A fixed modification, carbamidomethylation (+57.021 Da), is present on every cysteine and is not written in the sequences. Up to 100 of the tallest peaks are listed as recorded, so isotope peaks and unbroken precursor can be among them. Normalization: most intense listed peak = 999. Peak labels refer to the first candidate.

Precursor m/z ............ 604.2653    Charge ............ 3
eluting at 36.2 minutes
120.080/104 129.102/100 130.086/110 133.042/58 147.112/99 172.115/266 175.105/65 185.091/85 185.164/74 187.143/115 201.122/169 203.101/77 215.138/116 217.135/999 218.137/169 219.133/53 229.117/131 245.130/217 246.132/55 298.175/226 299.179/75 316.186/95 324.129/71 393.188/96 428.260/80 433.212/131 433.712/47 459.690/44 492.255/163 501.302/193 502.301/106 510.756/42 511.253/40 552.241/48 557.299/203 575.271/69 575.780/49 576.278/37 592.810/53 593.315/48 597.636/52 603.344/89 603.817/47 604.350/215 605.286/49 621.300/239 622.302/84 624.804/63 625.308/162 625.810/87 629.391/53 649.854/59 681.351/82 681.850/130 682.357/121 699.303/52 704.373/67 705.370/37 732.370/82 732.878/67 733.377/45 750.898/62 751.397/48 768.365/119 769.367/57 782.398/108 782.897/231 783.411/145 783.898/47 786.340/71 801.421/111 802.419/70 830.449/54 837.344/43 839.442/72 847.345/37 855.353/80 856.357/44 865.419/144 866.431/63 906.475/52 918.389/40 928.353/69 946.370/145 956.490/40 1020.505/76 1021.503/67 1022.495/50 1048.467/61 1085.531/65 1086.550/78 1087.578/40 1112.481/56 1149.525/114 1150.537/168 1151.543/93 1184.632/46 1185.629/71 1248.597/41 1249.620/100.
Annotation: 120.080 F immonium, 133.042 C(cam) immonium, 201.122 a2, 229.117 b2, 324.129 int. DAH, 393.188 y3, 428.260 y4-CH4SO, 433.212 y7++, 433.712 y7++ isotope, 492.255 y4, 552.241 b5, 557.299 y5-CH4SO, 621.300 y5, 622.302 y5 isotope, 699.303 b6, 704.373 y6-CH4SO, 705.370 y6-CH4SO isotope, 768.365 y6, 769.367 y6 isotope, 786.340 b7, 801.421 y7-CH4SO, 802.419 y7-CH4SO isotope, 847.345 y14-H2O++, 865.419 y7, 928.353 b8-H2O, 946.370 b8, 1112.481 y9
Top hit: VEDAHFSCPFEVM[Oxidation]AR 99%
Modifications: oxidation on M13 | Monoisotopic mass: 1809.7814 Da | Precursor error: -4.1 ppm | Backbone bonds with an ion: 9 of 14 | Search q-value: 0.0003 | Measured neutral mass: 1809.774 Da

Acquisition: This one is from Caenorhabditis elegans. Proteolytic enzyme: trypsin. Mass spectrometer Orbitrap Exploris 480, fragmentation HCD.